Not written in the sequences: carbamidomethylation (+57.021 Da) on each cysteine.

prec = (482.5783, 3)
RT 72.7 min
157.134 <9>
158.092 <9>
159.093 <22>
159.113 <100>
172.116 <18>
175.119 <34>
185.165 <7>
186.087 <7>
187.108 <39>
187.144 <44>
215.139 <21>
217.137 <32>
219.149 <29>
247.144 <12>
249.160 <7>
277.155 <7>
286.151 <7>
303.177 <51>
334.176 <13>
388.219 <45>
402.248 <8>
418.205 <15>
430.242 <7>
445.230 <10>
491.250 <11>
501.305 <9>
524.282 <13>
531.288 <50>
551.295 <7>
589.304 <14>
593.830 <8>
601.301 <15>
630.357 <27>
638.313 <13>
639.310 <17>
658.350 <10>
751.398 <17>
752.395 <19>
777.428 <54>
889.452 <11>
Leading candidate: MLGPSAHIDTFTR (prob. 0.99)
Molecular formula: C63H100N18O19S; Bond coverage: 6 of 12; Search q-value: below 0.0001; Protein match: Benzoate-coenzyme A ligase (badA-2, Q5LKI0); Species: Ruegeria pomeroyi; Precursor neutral mass: 1444.713 Da; Residues the ladder does not order: M1-L2, G3-A6, T10-T12
Fragment assignments:
157.134 <9> n/a
158.092 <9> y(1)-NH3+
159.093 <22> n/a
159.113 <100> n/a
172.116 <18> n/a
175.119 <34> y(1)+
185.165 <7> n/a
186.087 <7> n/a
187.108 <39> n/a
187.144 <44> n/a
215.139 <21> n/a
217.137 <32> a(2)+
219.149 <29> n/a
247.144 <12> n/a
249.160 <7> n/a
277.155 <7> n/a
286.151 <7> n/a
303.177 <51> n/a
334.176 <13> n/a
388.219 <45> n/a
402.248 <8> n/a
418.205 <15> n/a
430.242 <7> n/a
445.230 <10> y(7)++
491.250 <11> n/a
501.305 <9> n/a
524.282 <13> y(4)+
531.288 <50> n/a
551.295 <7> n/a
589.304 <14> n/a
593.830 <8> n/a
601.301 <15> y(11)++
630.357 <27> n/a
638.313 <13> n/a
639.310 <17> y(5)+
658.350 <10> n/a
751.398 <17> n/a
752.395 <19> y(6)+
777.428 <54> n/a
889.452 <11> y(7)+

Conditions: The study covers Alteromonas macleodii and Ruegeria pomeroyi DSS-3. Recorded for this sample: strain: DSS-3; material: cells; medium: glucose + acetate. Enzyme used for proteolysis: trypsin. Instrument for these spectra: Orbitrap Fusion.